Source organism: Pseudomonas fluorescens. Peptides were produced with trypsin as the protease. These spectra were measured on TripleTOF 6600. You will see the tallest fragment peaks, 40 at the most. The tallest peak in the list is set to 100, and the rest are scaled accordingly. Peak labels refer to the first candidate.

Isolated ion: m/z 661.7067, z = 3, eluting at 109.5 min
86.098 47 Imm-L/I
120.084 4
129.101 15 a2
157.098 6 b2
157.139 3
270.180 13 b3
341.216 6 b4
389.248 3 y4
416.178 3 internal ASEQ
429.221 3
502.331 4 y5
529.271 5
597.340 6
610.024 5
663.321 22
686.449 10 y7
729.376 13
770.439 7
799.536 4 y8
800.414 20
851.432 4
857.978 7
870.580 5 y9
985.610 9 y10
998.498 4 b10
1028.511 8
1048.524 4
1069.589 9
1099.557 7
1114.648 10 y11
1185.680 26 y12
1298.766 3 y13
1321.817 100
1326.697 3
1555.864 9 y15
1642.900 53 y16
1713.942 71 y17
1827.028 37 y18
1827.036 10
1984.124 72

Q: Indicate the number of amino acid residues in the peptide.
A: Residues: 20.

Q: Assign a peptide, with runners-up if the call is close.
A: GVLASEQIAEDALAILKGGK, almost certain

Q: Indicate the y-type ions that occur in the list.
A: y4, y5, y7, y8, y9, y10, y11, y12, y13, y15, y16, y17 and y18.

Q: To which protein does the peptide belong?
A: Fe(3+) dicitrate-binding periplasmic protein (fecB, A0A5E6QMB4), residues 282 to 301.

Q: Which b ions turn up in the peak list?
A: b2, b3, b4 and b10.

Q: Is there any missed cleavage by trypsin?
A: Total missed: 1 (after K17).